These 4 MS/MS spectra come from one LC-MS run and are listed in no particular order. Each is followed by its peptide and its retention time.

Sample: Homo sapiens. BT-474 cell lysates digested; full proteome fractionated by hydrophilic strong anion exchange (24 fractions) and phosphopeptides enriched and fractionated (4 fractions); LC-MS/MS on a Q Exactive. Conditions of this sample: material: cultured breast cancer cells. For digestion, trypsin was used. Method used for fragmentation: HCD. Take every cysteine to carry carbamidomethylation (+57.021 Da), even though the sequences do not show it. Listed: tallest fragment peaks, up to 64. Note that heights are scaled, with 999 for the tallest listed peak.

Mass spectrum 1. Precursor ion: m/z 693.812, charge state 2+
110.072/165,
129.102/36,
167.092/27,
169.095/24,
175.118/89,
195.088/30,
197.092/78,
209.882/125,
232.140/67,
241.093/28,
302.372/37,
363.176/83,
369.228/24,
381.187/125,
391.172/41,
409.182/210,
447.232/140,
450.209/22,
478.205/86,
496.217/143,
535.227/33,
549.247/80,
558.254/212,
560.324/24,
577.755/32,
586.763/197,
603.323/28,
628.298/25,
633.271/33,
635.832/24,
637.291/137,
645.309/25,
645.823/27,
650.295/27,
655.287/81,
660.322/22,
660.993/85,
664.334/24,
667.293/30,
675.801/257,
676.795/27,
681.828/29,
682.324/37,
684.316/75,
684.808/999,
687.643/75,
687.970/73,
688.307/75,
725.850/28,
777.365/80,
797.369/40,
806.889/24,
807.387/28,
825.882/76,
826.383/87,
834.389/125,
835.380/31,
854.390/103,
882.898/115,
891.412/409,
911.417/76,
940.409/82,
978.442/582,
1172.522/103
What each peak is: 110.07 = imm(H), 167.09 = GH-CO internal, 175.12 = y1, 195.09 = GH internal, 197.09 = b2-H2O, 232.14 = y2, 381.19 = a4, 391.17 = b4-H2O, 409.18 = b4, 447.23 = y4, 478.21 = b5-H2O, 496.22 = b5, 535.23 = b6-H2O, 549.25 = y11-H2O++, 558.25 = y11++, 577.76 = y12-H2O++, 586.76 = y12++, 637.29 = y13++, 684.81 = prec-H2O++, 777.37 = y7, 834.39 = y8, 891.41 = y9, 978.44 = y10, 1172.52 = y12
Proposed peptide: [Acetyl]-ATGHSGGGCISQGR
Confidence in the match: 0.99
tR = 19.6 min

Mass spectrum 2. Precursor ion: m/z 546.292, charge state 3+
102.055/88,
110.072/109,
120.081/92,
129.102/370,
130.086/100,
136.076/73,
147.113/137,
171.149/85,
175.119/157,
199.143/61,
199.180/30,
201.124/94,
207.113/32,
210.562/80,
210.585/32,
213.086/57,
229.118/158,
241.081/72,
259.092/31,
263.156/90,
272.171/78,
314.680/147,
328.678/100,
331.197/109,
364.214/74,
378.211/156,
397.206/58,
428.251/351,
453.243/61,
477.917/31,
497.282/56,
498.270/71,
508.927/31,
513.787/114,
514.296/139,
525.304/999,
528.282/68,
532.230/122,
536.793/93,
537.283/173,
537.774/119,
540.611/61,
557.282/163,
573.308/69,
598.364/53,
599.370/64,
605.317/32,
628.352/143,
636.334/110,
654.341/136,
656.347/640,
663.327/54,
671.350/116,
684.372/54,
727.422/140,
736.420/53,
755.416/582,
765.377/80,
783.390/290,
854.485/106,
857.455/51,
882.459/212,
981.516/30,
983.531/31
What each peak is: 102.06 = imm(E), 129.10 = y1-H2O, 130.09 = y1-NH3, 147.11 = y1, 171.15 = VV-CO internal, 199.14 = VV internal, 201.12 = VE-CO internal, 207.11 = b3++, 229.12 = VE internal, 241.08 = EE-H2O internal, 259.09 = EE internal, 263.16 = y5++, 328.68 = b6++, 331.20 = y3, 378.21 = b7++, 428.25 = y4, 525.30 = y5, 540.61 = prec-NH3+++, 557.28 = b5, 605.32 = b11++, 628.35 = a6, 636.33 = y6-H2O, 654.34 = y6, 656.35 = b6, 727.42 = a7, 755.42 = b7, 765.38 = y7-H2O, 783.39 = y7, 854.49 = b8, 882.46 = y8, 981.52 = y9, 983.53 = b9
Proposed peptide: QRQSGVVVEEPPPSK
Confidence in the match: 0.98
tR = 33.3 min

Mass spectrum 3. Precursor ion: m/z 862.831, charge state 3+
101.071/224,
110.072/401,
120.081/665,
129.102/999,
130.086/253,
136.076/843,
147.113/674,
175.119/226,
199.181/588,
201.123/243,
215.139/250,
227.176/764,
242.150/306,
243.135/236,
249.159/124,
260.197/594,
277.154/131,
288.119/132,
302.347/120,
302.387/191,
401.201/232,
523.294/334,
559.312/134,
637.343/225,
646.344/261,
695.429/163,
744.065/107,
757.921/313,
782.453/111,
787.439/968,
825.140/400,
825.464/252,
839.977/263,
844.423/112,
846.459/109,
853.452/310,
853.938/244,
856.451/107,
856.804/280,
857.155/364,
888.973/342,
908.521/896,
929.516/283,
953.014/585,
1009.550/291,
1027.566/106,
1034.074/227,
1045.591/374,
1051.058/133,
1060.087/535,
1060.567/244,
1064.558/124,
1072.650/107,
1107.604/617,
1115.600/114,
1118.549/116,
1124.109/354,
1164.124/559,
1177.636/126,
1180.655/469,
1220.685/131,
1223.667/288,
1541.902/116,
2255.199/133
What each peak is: 101.07 = imm(Q), 110.07 = imm(H), 120.08 = imm(F), 129.10 = y1-H2O, 130.09 = y1-NH3, 136.08 = imm(Y), 147.11 = y1, 199.18 = a2, 215.14 = TI internal, 227.18 = b2, 242.15 = LQ internal, 260.20 = y2, 523.29 = y8++, 637.34 = y10++, 757.92 = y12++, 787.44 = y19+++, 839.98 = b14++, 857.16 = prec-NH3+++, 888.97 = y14++, 908.52 = y7, 953.01 = y15++, 1009.55 = y16++, 1034.07 = b17++, 1045.59 = y8, 1051.06 = y17-H2O++, 1060.09 = y17++, 1072.65 = b9, 1107.60 = b18++, 1115.60 = y18-NH3++, 1124.11 = y18++, 1164.12 = b19++, 1180.66 = y19++, 1220.69 = b20++, 1541.90 = b13
Proposed peptide: ILLQTIKFDLQVEHPYQFLLK
Confidence in the match: 0.99
tR = 110.6 min

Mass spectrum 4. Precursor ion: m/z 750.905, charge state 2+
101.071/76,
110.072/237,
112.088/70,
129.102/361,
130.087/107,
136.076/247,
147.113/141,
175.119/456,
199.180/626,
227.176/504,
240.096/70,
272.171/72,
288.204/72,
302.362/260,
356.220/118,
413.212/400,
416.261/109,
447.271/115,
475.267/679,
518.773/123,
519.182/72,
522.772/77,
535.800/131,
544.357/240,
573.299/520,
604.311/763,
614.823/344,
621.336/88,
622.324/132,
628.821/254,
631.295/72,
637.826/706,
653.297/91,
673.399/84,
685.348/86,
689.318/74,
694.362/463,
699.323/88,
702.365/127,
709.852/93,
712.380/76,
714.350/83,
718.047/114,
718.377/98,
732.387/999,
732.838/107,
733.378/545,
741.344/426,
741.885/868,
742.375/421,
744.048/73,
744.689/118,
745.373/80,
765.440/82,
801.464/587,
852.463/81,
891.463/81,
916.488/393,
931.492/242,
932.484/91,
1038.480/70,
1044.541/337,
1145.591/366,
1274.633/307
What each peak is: 101.07 = imm(Q), 112.09 = imm(R-NH3), 175.12 = y1, 199.18 = a2, 227.18 = b2, 288.20 = y2, 356.22 = b3, 416.26 = y3, 522.77 = y9++, 544.36 = y4, 573.30 = y10++, 628.82 = y11-H2O++, 637.83 = y11++, 673.40 = y5, 694.36 = y12++, 801.46 = y7, 916.49 = y8, 1044.54 = y9, 1145.59 = y10, 1274.63 = y11
Proposed peptide: LLETQDGAEKQLR
Confidence in the match: 0.99
tR = 41.3 min